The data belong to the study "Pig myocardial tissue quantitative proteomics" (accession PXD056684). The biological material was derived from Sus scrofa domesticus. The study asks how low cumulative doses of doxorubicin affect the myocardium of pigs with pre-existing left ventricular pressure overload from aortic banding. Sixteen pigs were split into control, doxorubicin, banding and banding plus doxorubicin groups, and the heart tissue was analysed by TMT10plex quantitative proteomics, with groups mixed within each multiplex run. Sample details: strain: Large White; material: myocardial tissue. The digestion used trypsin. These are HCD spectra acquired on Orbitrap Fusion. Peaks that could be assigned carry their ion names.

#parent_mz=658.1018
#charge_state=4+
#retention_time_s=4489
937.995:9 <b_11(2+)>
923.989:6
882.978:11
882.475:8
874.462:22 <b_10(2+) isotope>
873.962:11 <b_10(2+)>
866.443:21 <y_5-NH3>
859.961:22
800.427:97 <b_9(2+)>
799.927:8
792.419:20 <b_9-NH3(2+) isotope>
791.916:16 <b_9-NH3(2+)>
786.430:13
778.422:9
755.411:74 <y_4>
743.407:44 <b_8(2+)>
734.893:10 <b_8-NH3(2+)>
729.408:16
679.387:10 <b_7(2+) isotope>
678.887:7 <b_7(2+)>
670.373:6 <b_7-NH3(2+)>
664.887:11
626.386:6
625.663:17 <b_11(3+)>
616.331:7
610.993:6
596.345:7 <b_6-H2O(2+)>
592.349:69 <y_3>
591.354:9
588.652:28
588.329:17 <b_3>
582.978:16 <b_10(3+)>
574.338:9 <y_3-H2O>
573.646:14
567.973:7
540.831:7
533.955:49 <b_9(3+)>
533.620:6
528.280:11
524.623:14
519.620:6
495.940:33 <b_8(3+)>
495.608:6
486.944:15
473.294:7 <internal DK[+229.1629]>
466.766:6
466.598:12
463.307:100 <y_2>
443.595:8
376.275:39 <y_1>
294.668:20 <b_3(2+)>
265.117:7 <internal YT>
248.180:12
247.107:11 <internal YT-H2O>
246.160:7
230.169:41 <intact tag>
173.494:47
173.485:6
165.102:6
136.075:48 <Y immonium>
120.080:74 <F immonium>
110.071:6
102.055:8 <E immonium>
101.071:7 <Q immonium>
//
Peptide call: [+229.1629]-RSDK[+229.1629]YTFENFQYESK[+229.1629]
Match probability: 0.99
Formula: C111[13C]12H184N25[15N]3O35 | Calculated mass: 2628.3793 Da | Backbone bonds with an ion: 9 of 14 | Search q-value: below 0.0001 | Neutral mass: 2628.378 Da